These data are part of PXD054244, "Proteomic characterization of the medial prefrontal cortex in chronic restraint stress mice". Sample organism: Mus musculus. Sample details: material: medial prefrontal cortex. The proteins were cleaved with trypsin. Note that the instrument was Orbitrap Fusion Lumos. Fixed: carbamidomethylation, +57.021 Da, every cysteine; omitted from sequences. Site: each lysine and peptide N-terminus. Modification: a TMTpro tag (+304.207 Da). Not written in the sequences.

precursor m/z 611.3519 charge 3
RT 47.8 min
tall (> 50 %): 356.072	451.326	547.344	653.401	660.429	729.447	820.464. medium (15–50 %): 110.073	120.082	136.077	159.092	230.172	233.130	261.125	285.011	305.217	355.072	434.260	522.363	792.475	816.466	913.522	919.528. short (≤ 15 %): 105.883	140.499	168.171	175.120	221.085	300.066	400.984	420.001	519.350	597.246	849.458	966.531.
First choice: EIICVPYMAK
P(correct): 0.50
Alternative assignments: ELICVPYMAK (confidence 0.50)
Precursor neutral mass: 1831.034 Da
What each peak is, taking the likeliest candidate: 451.326 -> y1 | 522.363 -> y2 | 653.401 -> y3 | 816.466 -> y4 | 913.522 -> y5 | 434.260 -> b1 | 547.344 -> b2 | 660.429 -> b3 | 820.464 -> b4 | 919.528 -> b5 | 519.350 -> a2 | 233.130 -> internal PY-CO | 261.125 -> internal PY | 136.077 -> imm Y | 305.217 -> cleaved tag